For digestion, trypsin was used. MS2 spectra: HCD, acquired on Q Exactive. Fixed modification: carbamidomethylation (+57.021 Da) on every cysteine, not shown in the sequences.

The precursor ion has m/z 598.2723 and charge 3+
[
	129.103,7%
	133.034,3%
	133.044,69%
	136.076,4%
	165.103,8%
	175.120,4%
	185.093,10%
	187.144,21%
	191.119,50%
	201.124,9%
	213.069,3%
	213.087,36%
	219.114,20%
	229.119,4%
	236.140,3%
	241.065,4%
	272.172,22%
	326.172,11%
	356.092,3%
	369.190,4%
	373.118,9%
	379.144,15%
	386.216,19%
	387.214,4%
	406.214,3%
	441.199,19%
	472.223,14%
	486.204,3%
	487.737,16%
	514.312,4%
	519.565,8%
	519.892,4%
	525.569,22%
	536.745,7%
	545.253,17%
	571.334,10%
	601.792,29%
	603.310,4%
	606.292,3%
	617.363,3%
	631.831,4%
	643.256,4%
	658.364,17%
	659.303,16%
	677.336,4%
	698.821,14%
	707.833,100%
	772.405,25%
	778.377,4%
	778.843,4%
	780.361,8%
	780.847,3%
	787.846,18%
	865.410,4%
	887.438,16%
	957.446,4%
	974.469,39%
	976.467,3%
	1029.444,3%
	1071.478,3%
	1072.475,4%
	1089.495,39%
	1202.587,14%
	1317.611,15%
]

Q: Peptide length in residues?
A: 16 residues.

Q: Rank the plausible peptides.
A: AFCPDLDSDNSGKNPR
ID confidence: 0.99

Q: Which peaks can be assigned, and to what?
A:
175.120: y1
272.172: y2
386.216: y3
514.312: y4
571.334: y5
658.364: y6
772.405: y7
887.438: y8
974.469: y9
487.737: y9(2+)
1089.495: y10
545.253: y10(2+)
1202.587: y11
601.792: y11(2+)
1317.611: y12
659.303: y12(2+)
707.833: y13(2+)
472.223: y13(3+)
787.846: y14(2+)
525.569: y14(3+)
219.114: b2
379.144: b3
369.190: y3-NH3
957.446: y9-NH3
1071.478: y10-H2O
1072.475: y10-NH3
536.745: y10-NH3(2+)
698.821: y13-H2O(2+)
778.843: y14-H2O(2+)
191.119: a2
185.093: internal PD-CO
201.124: internal DL-CO
213.087: internal PD
229.119: internal DL
326.172: internal PDL
373.118: internal CPD
441.199: internal PDLD
486.204: internal CPDL
643.256: internal PDLDSD
133.044: imm. C(cam)